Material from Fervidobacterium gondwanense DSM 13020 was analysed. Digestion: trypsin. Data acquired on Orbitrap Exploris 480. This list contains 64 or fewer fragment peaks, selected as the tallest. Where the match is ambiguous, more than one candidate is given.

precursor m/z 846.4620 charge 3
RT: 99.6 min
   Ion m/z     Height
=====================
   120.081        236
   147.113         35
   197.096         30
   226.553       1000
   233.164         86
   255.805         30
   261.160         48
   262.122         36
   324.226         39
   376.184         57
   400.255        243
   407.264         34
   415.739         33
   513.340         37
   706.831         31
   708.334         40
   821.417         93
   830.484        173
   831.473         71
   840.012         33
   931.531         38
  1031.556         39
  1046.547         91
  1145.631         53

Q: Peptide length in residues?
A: It has 23 residues.

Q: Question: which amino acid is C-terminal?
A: That is lysine (K).

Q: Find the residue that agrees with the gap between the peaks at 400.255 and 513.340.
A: The gap comes to 113.085. The residue that fits is leucine or isoleucine (L/I), residue mass 113.084.

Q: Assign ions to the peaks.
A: 120.081 -> imm F | 147.113 -> y1 | 233.164 -> a2 | 261.160 -> b2 | 324.226 -> internal-IPI | 376.184 -> b3 | 400.255 -> y4 | 415.739 -> y8 2+ | 513.340 -> y5 | 708.334 -> b6 | 821.417 -> b7 | 830.484 -> y8 | 931.531 -> y9 | 1031.556 -> b9 | 1046.547 -> y10 | 1145.631 -> y11

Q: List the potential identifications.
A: FLDAFNIPIITFVDTPGYLPGVK (very strong, 99%)

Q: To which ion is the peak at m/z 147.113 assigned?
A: m/z 147.113, ion y1, the last residue (K), charge 1+.